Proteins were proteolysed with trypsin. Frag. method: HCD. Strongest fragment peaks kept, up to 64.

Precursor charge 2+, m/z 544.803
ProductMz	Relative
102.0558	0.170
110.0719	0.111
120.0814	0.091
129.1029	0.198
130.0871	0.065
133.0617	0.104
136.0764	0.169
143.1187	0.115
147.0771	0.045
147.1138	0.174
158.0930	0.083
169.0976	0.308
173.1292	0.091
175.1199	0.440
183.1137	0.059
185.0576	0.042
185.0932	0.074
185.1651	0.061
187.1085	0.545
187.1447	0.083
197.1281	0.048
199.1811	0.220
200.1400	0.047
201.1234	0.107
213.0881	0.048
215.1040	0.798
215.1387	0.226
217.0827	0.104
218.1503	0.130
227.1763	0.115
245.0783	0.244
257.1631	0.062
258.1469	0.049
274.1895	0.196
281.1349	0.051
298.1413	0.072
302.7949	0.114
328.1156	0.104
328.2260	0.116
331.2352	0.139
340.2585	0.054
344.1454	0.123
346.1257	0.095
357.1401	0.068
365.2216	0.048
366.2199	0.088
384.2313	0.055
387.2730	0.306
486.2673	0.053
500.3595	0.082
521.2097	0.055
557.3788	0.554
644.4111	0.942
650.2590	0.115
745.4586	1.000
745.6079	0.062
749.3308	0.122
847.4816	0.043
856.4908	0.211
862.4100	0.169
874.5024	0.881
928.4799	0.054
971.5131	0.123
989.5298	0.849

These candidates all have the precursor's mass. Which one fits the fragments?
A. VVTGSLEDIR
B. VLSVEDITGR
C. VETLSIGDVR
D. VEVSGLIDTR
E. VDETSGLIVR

(E)

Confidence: 99%
Peak assignments: 175.12 is y1, 274.19 is y2, 387.27 is y3, 500.36 is y4, 557.38 is y5, 644.41 is y6, 745.46 is y7, 874.50 is y8, 989.53 is y9, 215.10 is b2, 344.15 is b3, 158.09 is y1-NH3, 257.16 is y2-NH3, 856.49 is y8-H2O, 971.51 is y9-H2O, 486.27 is y9-H2O^2, 187.11 is a2, 199.18 is int LI-CO, 217.08 is int DE-CO, 227.18 is int LI, 245.08 is int DE, 258.15 is int SGL, 328.12 is int DET-H2O, 346.13 is int DET, 102.06 is immonium E